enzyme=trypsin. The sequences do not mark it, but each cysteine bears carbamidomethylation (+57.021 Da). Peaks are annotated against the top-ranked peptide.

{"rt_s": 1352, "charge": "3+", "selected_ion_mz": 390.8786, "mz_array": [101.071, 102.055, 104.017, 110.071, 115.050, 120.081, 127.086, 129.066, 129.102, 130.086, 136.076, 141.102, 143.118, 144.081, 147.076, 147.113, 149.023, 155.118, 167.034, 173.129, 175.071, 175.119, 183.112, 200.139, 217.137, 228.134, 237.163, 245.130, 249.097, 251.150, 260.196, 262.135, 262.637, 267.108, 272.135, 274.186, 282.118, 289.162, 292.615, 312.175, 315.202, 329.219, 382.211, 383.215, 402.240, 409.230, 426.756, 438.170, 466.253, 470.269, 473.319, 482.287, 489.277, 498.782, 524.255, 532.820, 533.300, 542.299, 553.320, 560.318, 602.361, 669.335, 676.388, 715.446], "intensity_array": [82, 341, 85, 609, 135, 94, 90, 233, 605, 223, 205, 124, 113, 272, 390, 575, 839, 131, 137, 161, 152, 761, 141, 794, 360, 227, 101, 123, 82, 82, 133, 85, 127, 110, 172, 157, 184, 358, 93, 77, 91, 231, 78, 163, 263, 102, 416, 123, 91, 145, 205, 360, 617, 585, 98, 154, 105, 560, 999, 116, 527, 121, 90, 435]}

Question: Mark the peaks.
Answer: {"175.119": "y1", "274.186": "y2", "473.319": "y4", "237.163": "y4^2+", "602.361": "y5", "715.446": "y6", "426.756": "y7^2+", "470.269": "y8^2+", "498.782": "y9^2+", "542.299": "y10^2+", "175.071": "b2", "438.170": "b5-H2O", "147.076": "a2", "282.118": "GSH internal", "102.055": "imm(E)", "110.071": "imm(H)"}

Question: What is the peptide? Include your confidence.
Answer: {"SSGSHLEAKVR": "99%"}

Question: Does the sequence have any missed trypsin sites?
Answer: 1 altogether: after K9.